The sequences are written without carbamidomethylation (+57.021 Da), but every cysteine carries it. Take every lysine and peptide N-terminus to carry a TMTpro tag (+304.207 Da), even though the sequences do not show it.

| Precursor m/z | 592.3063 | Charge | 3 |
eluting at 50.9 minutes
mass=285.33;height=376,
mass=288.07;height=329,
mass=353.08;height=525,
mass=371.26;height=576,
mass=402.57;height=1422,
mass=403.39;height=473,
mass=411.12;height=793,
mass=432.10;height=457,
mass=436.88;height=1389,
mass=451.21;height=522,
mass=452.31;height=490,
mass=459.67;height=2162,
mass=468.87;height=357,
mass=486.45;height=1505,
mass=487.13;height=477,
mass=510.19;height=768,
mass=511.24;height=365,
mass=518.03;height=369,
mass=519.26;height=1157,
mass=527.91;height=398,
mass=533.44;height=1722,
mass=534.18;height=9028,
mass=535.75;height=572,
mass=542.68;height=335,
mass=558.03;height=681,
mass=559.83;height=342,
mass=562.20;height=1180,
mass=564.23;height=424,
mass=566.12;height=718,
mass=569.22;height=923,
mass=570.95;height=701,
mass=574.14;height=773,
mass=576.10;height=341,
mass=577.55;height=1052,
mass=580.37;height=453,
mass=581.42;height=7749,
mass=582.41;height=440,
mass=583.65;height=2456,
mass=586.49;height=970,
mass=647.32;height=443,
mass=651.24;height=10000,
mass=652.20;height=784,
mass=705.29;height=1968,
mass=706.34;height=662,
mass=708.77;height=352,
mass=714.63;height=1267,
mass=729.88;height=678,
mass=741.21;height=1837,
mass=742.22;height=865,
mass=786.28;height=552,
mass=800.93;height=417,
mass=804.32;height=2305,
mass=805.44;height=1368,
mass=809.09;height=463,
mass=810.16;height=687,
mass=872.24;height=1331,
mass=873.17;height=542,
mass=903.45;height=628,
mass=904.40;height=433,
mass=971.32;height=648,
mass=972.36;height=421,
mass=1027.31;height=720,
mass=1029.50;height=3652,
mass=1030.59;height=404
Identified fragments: 371.26 [y7^2] | 432.10 [y4] | 436.88 [y8^2] | 486.45 [y9^2] | 535.75 [y10^2] | 564.23 [a3] | 569.22 [y5] | 583.65 [y11-17^2 or y11-18^2] | 586.49 [precursor-18^3] | 705.29 [b4] | 706.34 [b4 M+1] | 729.88 [b11^2] | 741.21 [y7] | 742.22 [y7 M+1] | 800.93 [b13^2] | 804.32 [b5] | 805.44 [b5 M+1] | 872.24 [y8] | 873.17 [y8 M+1] | 903.45 [b6] | 904.40 [b6 M+1] | 971.32 [y9] | 972.36 [y9 M+1]
Proposed peptide: ASELVVMGDHDAAR
Reliability: 0.99
Competing matches: none found
Modified residues: only the fixed ones
Precursor mass error: -1.9 ppm
Backbone bonds with an ion: 8 of 13
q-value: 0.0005
From protein: Myomesin-3 (MYOM3, Q5VTT5)
Taxon: Homo sapiens
Measured neutral mass: 1773.897 Da

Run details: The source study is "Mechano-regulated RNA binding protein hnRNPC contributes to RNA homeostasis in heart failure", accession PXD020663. Derived from Homo sapiens. The proteins were cleaved with trypsin. Setup: Orbitrap Fusion Lumos, CID. Fragments were measured at unit resolution, so match them within 0.5 m/z.